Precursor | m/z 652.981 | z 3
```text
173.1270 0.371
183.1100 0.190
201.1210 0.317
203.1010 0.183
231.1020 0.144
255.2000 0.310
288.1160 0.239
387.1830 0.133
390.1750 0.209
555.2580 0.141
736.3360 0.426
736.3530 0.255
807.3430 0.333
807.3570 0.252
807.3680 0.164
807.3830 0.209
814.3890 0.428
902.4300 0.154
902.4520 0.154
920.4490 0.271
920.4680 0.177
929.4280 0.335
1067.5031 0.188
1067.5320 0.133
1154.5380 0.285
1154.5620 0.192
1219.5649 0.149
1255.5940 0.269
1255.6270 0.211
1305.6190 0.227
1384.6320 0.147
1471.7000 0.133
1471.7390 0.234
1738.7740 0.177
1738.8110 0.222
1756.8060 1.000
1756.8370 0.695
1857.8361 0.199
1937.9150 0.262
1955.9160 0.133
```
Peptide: VTEGVSETSFLSKSDHSF
How sure: 0.99
Also possible: nothing close
Modified residues: none; Molecular formula: C85H129N21O32; Calculated mass: 1955.9113 Da; Explained intensity: 58%; Bond coverage: 12 of 17; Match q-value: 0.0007; Neutral mass: 1955.921 Da; Order not fixed by the main ion series: S12-D15, H16-F18
Interpreted peaks: 173.1270 = a2, 183.1100 = b2-H2O, 201.1210 = b2, 288.1160 = int(TEG), 387.1830 = b4, 390.1750 = y3, 555.2580 = b6-H2O, 736.3360 = y13^2+, 807.3680 = y7, 814.3890 = y15^2+, 902.4300 = y8-H2O, 920.4490 = y8, 929.4280 = y17^2+, 1067.5031 = y9, 1154.5380 = y10, 1219.5649 = b12-H2O, 1255.5940 = y11, 1384.6320 = y12, 1471.7000 = y13, 1738.7740 = y16-H2O, 1756.8060 = y16, 1857.8361 = y17

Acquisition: The sample originates from Homo sapiens. Sample conditions: run type: fraction series; strain: IHW09060; material: HLA-homozygous B lymphoblastoid cells; medium: RPMI with 15% fetal bovine serum and sodium pyruvate; extract: HLA-DQ-bound peptides (SPVL3 antibody affinity eluate); fraction: RP-HPLC fraction 21. Protease digestion: not performed. Spectrometer: TripleTOF 5600.